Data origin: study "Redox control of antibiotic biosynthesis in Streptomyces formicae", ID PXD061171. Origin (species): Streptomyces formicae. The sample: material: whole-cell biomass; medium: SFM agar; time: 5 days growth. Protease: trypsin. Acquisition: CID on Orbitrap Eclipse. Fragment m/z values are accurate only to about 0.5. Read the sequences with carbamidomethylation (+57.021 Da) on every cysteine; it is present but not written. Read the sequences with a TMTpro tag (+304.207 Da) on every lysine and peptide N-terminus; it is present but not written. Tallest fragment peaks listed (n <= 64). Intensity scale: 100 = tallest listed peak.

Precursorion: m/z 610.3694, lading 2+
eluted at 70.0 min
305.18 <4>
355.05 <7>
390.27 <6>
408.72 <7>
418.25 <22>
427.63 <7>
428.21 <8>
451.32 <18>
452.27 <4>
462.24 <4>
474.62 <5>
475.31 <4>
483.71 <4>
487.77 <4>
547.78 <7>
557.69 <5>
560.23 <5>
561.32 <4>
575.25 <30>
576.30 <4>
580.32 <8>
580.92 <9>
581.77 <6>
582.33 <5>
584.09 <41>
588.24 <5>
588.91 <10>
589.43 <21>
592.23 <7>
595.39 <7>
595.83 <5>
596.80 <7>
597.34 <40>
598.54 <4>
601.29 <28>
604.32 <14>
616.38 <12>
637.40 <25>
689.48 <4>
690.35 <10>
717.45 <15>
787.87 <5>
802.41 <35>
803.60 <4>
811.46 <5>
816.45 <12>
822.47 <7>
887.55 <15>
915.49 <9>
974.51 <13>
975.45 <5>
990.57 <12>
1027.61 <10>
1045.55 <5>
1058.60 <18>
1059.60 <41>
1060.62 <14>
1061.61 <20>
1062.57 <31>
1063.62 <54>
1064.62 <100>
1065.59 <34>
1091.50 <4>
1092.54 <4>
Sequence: LGEIVASAR 99%
Molecular formula: C47[13C]7H95N13[15N]2O16
Theoretical neutral mass: 1218.7257 Da
Error: -1.2 ppm
Matched intensity: 22%
Bonds covered: 8 of 8
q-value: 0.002
Observed mass: 1218.724 Da
Order not shown by the fragments: none
Peak identities: a1+ = 390.27, b1+ = 418.25, b2+ = 475.31, precursor-H2O++ = 601.29, b3+ = 604.32, y6+ = 616.38, b4+ = 717.45, y8+ = 802.41, y8+ isotope = 803.60, b5+ = 816.45, b6+ = 887.55, b7+ = 974.51, b7+ isotope = 975.45, b8-H2O+ = 1027.61, b8+ = 1045.55